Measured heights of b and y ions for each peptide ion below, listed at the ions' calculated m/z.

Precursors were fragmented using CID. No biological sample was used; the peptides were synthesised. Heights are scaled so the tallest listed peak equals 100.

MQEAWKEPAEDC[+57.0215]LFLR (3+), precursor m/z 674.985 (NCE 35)
218.139[1] "y3++"; 260.106[10] "b2"; 274.681[1] "y4++"; 288.203[2] "y2"; 354.697[1] "y5++"; 389.149[5] "b3"; 412.210[2] "y6++"; 435.271[6] "y3"
452.205[1] "b7++"; 460.186[4] "b4"; 476.731[2] "y7++"; 500.731[1] "b8++"; 512.250[1] "y8++"; 536.250[3] "b9++"; 548.355[5] "y4"; 560.776[11] "y9++"
600.771[3] "b10++"; 625.298[8] "y10++"; 658.285[6] "b11++"; 689.345[10] "y11++"; 708.386[6] "y5"; 774.360[1] "b6"; 782.385[28] "y12++"; 794.842[4] "b13++"
817.903[27] "y13++"; 823.413[9] "y6"; 868.376[2] "b14++"; 882.425[100] "y14++"; 903.403[6] "b7"; 924.918[8] "b15++"; 946.454[8] "y15++"; 952.456[5] "y7"
1000.456[1] "b8"; 1023.493[2] "y8"; 1071.493[3] "b9"; 1120.546[5] "y9"; 1200.535[1] "b10"; 1249.588[1] "y10"; 1315.562[1] "b11"; 1377.683[1] "y11"

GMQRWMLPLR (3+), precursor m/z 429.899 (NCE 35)
175.119[3] "y1"; 189.069[9] "b2"; 193.132[11] "y3++"; 237.118[1] "b4++"; 249.674[9] "y4++"; 288.203[4] "y2"; 315.194[2] "y5++"; 317.128[2] "b3"
330.158[7] "b5++"; 385.256[93] "y3"; 395.678[51] "b6++"; 408.233[11] "y6++"; 452.220[100] "b7++"; 473.229[3] "b4"; 486.284[7] "y7++"; 498.340[39] "y4"
500.746[3] "b8++"; 550.313[75] "y8++"; 557.288[1] "b9++"; 615.834[2] "y9++"; 629.380[7] "y5"; 659.308[3] "b5"; 790.349[6] "b6"; 815.460[1] "y6"
903.433[3] "b7"; 971.561[1] "y7"

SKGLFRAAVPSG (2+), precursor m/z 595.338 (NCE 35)
216.134[2] "b2"; 260.124[40] "y3"; 273.156[1] "b3"; 329.188[1] "y7++"; 345.208[1] "b6++"; 359.193[5] "y4"; 380.727[1] "b7++"; 386.240[1] "b4"
402.722[1] "y8++"; 416.245[1] "b8++"; 430.230[1] "y5"; 459.264[1] "y9++"; 465.780[8] "b9++"; 487.775[1] "y10++"; 501.267[1] "y6"; 514.306[8] "b10++"
533.308[1] "b5"; 551.822[1] "y11++"; 557.822[11] "b11++"; 657.368[2] "y7"; 689.409[2] "b6"; 760.446[1] "b7"; 804.436[7] "y8"; 831.484[11] "b8"
917.520[2] "y9"; 930.552[100] "b9"; 974.542[16] "y10"; 1027.605[1] "b10"

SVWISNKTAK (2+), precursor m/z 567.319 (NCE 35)
187.108[4] "b2"; 218.150[1] "y2"; 281.171[1] "y5++"; 319.198[3] "y3"; 324.687[1] "y6++"; 373.187[13] "b3"; 381.229[1] "y7++"; 408.224[1] "b7++"
447.293[1] "y4"; 474.269[100] "y8++"; 486.271[3] "b4"; 523.803[3] "y9++"; 561.336[1] "y5"; 573.303[1] "b5"; 648.367[41] "y6"; 687.346[1] "b6"
761.452[25] "y7"; 815.441[1] "b7"; 916.489[2] "b8"; 947.531[19] "y8"; 987.526[4] "b9"; 1046.599[1] "y9"

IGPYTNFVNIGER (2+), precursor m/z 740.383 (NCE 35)
268.166[1] "b3"; 304.162[2] "y2"; 344.193[2] "y6++"; 361.183[15] "y3"; 431.229[2] "b4"; 474.267[7] "y4"; 525.272[1] "y9++"; 532.277[3] "b5"
588.310[26] "y5"; 646.320[15] "b6"; 655.330[100] "y11++"; 683.841[33] "y12++"; 687.378[23] "y6"; 793.388[3] "b7"; 834.447[18] "y7"; 892.456[7] "b8"
948.490[27] "y8"; 1006.499[2] "b9"; 1049.537[25] "y9"; 1119.583[9] "b10"; 1176.605[1] "b11"; 1212.601[3] "y10"; 1305.647[2] "b12"; 1309.654[1] "y11"
1366.675[1] "y12"

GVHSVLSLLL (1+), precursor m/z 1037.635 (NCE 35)
294.156[1] "b3"; 381.188[1] "b4"; 445.302[1] "y4"; 480.257[2] "b5"; 558.386[1] "y5"; 593.341[5] "b6"; 657.455[1] "y6"; 680.373[6] "b7"
793.457[33] "b8"; 881.545[2] "y8"; 906.541[100] "b9"; 980.614[1] "y9"

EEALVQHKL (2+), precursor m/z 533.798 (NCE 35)
259.092[1] "b2"; 260.197[3] "y2"; 330.130[2] "b3"; 369.237[1] "y6++"; 397.256[7] "y3"; 404.756[6] "y7++"; 443.214[2] "b4"; 468.251[7] "b8++"
469.277[2] "y8++"; 525.314[100] "y4"; 542.282[1] "b5"; 624.383[8] "y5"; 670.341[1] "b6"; 737.467[3] "y6"; 807.400[2] "b7"; 808.504[4] "y7"
935.495[1] "b8"; 937.547[1] "y8"

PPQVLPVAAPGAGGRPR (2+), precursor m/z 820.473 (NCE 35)
272.172[5] "y2"; 323.171[19] "b3"; 384.217[1] "y8++"; 422.240[40] "b4"; 428.273[3] "y3"; 455.254[1] "y10++"; 485.294[3] "y4"; 535.324[60] "b5"
542.316[3] "y5"; 553.315[8] "y12++"; 609.857[11] "y13++"; 613.353[5] "y6"; 632.377[6] "b6"; 659.391[6] "y14++"; 670.374[5] "y7"; 684.891[7] "b15++"
723.420[29] "y15++"; 731.445[8] "b7"; 733.417[7] "b16++"; 767.427[41] "y8"; 771.947[65] "y16++"; 802.482[48] "b8"; 838.464[14] "y9"; 873.519[12] "b9"
909.501[11] "y10"; 970.572[2] "b10"; 1008.570[4] "y11"; 1027.594[3] "b11"; 1098.631[2] "b12"; 1105.623[100] "y12"; 1155.652[1] "b13"; 1212.674[1] "b14"
1218.707[16] "y13"; 1317.775[5] "y14"; 1368.775[14] "b15"; 1445.833[1] "y15"; 1465.827[4] "b16"; 1542.886[1] "y16"

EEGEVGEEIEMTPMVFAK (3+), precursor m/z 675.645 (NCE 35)
218.150[2] "y2"; 259.092[7] "b2"; 298.167[11] "y5++"; 316.114[8] "b3"; 346.694[8] "y6++"; 365.218[8] "y3"; 397.217[6] "y7++"; 445.157[11] "b4"
462.738[7] "y8++"; 464.287[6] "y4"; 527.259[46] "y9++"; 544.225[22] "b5"; 583.801[84] "y10++"; 595.327[6] "y5"; 648.322[25] "y11++"; 692.380[30] "y6"
712.844[28] "y12++"; 730.289[6] "b7"; 741.354[100] "y13++"; 790.889[64] "y14++"; 793.428[13] "y7"; 855.410[11] "y15++"; 859.332[18] "b8"; 883.921[21] "y16++"
924.468[10] "y8"; 948.442[3] "y17++"; 972.416[13] "b9"; 1053.511[8] "y9"; 1101.458[13] "b10"; 1166.595[1] "y10"; 1232.499[2] "b11"

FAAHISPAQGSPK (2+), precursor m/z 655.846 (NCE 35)
219.113[1] "b2"; 244.166[5] "y2"; 290.150[1] "b3"; 314.166[1] "b6++"; 331.198[1] "y3"; 388.219[3] "y4"; 398.211[1] "b8++"; 427.209[24] "b4"
490.751[1] "b10++"; 511.275[46] "y10++"; 516.278[2] "y5"; 534.267[1] "b11++"; 540.293[55] "b5"; 546.793[30] "y11++"; 582.312[7] "y12++"; 582.793[7] "b12++"
587.315[2] "y6"; 627.325[15] "b6"; 684.367[24] "y7"; 724.378[1] "b7"; 771.400[100] "y8"; 795.415[1] "b8"; 884.484[49] "y9"; 923.473[4] "b9"
980.495[2] "b10"; 1021.543[5] "y10"; 1067.527[10] "b11"; 1092.580[2] "y11"; 1163.617[1] "y12"; 1164.580[1] "b12"

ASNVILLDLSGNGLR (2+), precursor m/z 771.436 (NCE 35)
273.119[2] "b3"; 288.203[4] "y2"; 345.224[14] "y3"; 358.706[1] "y7++"; 372.188[15] "b4"; 416.220[1] "y8++"; 459.267[18] "y4"; 485.272[18] "b5"
516.289[100] "y5"; 529.304[1] "y10++"; 598.356[25] "b6"; 603.321[62] "y6"; 635.380[7] "y12++"; 692.401[3] "y13++"; 711.440[37] "b7"; 716.405[27] "y7"
826.467[18] "b8"; 831.432[79] "y8"; 939.551[40] "b9"; 944.516[50] "y9"; 1026.583[53] "b10"; 1057.600[51] "y10"; 1083.604[4] "b11"; 1170.684[26] "y11"
1197.647[11] "b12"; 1254.669[5] "b13"; 1269.753[2] "y12"; 1367.753[8] "b14"; 1383.795[1] "y13"; 1470.828[1] "y14"